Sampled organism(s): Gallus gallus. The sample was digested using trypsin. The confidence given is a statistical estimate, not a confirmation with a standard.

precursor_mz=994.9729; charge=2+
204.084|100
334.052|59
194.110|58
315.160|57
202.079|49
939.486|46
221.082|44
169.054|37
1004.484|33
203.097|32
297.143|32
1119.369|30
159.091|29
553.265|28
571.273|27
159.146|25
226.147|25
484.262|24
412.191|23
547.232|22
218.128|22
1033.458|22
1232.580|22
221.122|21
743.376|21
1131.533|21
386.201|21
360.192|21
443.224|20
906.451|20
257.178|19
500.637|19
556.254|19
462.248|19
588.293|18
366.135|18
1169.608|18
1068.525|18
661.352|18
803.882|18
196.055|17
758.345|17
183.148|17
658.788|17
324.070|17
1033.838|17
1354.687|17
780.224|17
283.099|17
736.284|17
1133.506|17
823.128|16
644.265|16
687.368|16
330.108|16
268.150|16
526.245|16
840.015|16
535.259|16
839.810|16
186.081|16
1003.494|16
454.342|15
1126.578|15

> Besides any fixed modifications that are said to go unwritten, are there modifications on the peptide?
Yes, the peptide has oxidation on M13.

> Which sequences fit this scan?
{"NSIAGQWTQPVWM[Oxidation]GELR": "95%"}

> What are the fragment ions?
  906.451 y7
  1003.494 y8
  1131.533 y9
  1232.580 y10
  202.079 b2
  315.160 b3
  386.201 b4
  443.224 b5
  571.273 b6
  743.376 y6-64
  939.486 y8-64
  1354.687 y11-64
  297.143 b3-18
  553.265 b6-18
  159.091 immonium W

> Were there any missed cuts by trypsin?
No site was missed.

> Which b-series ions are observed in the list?
b2, b3, b4, b5 and b6.